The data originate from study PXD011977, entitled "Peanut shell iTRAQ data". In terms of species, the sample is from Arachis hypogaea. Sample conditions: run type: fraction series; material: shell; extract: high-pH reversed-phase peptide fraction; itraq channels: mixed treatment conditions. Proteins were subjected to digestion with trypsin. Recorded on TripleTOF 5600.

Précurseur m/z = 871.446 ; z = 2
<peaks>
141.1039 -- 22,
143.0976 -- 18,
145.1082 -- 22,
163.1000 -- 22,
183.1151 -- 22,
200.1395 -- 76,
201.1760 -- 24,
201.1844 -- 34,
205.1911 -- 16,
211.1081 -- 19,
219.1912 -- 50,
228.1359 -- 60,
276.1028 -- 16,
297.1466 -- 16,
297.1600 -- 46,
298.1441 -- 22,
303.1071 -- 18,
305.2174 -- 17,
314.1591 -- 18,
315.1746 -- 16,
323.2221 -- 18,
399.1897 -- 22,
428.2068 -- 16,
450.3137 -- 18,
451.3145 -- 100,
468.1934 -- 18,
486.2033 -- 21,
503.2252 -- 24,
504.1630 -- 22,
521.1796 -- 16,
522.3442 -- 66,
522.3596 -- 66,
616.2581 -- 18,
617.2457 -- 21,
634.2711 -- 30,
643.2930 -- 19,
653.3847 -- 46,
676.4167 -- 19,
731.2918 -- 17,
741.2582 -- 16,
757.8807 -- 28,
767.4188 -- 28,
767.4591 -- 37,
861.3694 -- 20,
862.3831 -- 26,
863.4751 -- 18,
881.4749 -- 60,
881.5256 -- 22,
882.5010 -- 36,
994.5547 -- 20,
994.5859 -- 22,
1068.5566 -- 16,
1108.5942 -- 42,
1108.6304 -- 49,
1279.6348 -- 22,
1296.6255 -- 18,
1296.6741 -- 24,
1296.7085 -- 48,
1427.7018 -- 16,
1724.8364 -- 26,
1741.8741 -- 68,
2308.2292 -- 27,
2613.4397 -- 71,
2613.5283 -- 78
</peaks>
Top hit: NISMGMNLNNMAK(+304.21)
Reliability: near certain, 99%
PTMs: an iTRAQ 8-plex tag on K13 | Calculated monoisotopic mass: 1740.8628 Da | Bonds covered: 11 of 12 | From protein: DNA sliding clamp PCNA (Ahy_A06g026732, A0A445CLH1) | Residues: 65-77 | Protein's organism: Arachis hypogaea | Observed mass: 1740.877 Da
Fragment matches: 200.1395 [a2], 211.1081 [b2-NH3], 228.1359 [b2], 297.1600 [b3-H2O], 298.1441 [b3-NH3], 451.3145 [y1], 486.2033 [b5-NH3], 503.2252 [b5], 522.3596 [y2], 616.2581 [b6-H2O], 617.2457 [b6-NH3], 634.2711 [b6], 653.3847 [y3], 731.2918 [b7-NH3], 757.8807 [y11^2], 767.4188 [y4], 881.4749 [y5], 994.5547 [y6], 1108.5942 [y7], 1279.6348 [y9-NH3], 1296.6741 [y9], 1427.7018 [y10]